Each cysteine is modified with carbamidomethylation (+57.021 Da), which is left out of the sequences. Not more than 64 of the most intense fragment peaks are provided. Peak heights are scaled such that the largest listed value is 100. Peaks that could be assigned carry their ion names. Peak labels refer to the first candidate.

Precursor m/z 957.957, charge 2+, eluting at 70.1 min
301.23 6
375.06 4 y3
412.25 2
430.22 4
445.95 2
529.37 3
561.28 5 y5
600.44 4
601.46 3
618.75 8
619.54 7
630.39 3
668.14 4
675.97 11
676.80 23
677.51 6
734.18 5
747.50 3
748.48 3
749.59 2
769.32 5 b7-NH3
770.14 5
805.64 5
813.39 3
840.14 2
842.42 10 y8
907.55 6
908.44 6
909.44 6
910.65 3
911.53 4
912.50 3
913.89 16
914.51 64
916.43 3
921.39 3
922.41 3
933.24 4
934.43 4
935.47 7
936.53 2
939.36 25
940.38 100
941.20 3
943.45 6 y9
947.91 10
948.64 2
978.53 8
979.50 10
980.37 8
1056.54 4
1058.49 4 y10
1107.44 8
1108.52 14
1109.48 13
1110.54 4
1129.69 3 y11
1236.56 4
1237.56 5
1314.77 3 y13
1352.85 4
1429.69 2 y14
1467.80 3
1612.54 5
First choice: QDEIDNAADTPALSVAER (highly likely, 90%)
Cleavages seen: 8 of 17
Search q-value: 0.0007
Protein's organism: Saccharomyces cerevisiae
Observed mass: 1913.899 Da

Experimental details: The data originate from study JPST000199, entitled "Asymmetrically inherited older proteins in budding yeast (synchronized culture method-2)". Material from Saccharomyces cerevisiae was analysed. The sample: run type: fraction series; material: daughter cells; time: one synchronized cell cycle from virgin G1 cells; fraction: 1. Proteins were digested with trypsin. Run on LTQ Orbitrap. MS2 resolution: low (0.5 m/z tolerance).